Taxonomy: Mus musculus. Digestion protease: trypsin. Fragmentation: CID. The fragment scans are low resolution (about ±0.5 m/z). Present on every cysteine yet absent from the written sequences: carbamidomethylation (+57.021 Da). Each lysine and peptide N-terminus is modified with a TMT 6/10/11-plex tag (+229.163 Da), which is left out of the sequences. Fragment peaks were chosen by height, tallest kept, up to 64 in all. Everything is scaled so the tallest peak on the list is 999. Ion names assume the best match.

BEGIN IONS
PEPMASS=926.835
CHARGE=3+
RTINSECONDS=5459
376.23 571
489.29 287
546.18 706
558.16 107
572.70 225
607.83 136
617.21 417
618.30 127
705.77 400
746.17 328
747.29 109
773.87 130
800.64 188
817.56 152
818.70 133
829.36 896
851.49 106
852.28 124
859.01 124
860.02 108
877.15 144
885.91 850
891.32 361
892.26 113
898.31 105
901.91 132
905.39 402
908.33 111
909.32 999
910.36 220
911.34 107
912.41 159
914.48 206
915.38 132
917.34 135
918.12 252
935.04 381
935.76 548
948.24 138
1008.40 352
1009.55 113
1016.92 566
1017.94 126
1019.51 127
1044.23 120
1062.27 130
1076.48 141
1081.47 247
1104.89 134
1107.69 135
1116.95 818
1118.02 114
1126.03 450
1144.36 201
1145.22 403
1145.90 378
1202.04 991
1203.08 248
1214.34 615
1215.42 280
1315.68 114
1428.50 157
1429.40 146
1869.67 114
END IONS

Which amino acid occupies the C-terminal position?
Lysine (K)

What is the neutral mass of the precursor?
Evaluating 3 × (m/z − 1.00728) gives 2777.483 Da.

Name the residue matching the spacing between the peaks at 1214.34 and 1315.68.
The interval measures 101.34 and matches threonine (T), residue mass 101.05.

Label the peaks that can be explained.
376.23 → y1
489.29 → y2
546.18 → y3
617.21 → y4
746.17 → y5
909.32 → y6
1008.40 → y7
1044.23 → b8
558.16 → b9^2
1214.34 → b10
607.83 → b10^2
1315.68 → b11
1428.50 → b12
800.64 → b14^2
829.36 → b15^2
885.91 → b16^2
1869.67 → b17
935.76 → b17^2
1016.92 → b18^2
1081.47 → b19^2
1116.95 → b20^2
1145.22 → b21^2
1202.04 → b22^2
773.87 → y13-H2O^2
859.01 → y15-H2O^2
912.41 → b7-NH3
705.77 → b12-H2O^2
618.30 → y4 13C
747.29 → y5 13C
910.36 → y6 13C
1009.55 → y7 13C
1215.42 → b10 13C
1429.40 → b12 13C

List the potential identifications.
AISNNEADAVTLDGGLVYEAGLK
Certainty: confident, 99%

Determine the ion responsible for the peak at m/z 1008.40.
You are looking at y7 at m/z 1008.40, which corresponds to the last 7 residues (VYEAGLK), charge 1+.